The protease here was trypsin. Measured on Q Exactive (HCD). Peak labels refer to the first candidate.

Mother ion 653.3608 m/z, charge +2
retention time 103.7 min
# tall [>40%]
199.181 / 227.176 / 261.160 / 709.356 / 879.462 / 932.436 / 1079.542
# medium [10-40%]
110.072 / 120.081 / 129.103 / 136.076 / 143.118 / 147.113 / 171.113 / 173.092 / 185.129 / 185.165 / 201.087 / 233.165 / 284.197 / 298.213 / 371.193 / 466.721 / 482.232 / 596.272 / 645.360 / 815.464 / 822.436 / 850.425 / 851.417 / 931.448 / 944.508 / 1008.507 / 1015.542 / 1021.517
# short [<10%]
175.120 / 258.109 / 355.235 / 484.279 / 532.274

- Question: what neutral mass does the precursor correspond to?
  The calculation (m/z − 1.00728) × 2 returns 1304.707 Da.

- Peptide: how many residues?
  12 residues.

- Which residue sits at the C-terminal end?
  K (lysine).

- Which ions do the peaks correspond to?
  147.113: y1 +K, 482.232: y4 +SM[+15.9949]T, 596.272: y5 +N, 709.356: y6 +I, 822.436: y7 +I, 879.462: y8 +G, 1008.507: y9 +E, 1079.542: y10 +A, 227.176: b2 +LL, 298.213: b3 +A, 484.279: b5 +EG, 129.103: y1-H2O, 532.274: y5-CH4SO, 645.360: y6-CH4SO, 815.464: y8-CH4SO, 944.508: y9-CH4SO, 1015.542: y10-CH4SO, 199.181: a2, 143.118: internal GI-CO, 171.113: internal GI, 173.092: internal AE-CO, 185.129: internal LA, 201.087: internal AE, 258.109: internal AEG, 284.197: internal GII, 371.193: internal LAEG

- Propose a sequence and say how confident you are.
  LLAEGIINSM[+15.9949]TK
Est. probability: 0.99
Alternatives: n/a

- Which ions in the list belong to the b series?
  b2, b3 and b5.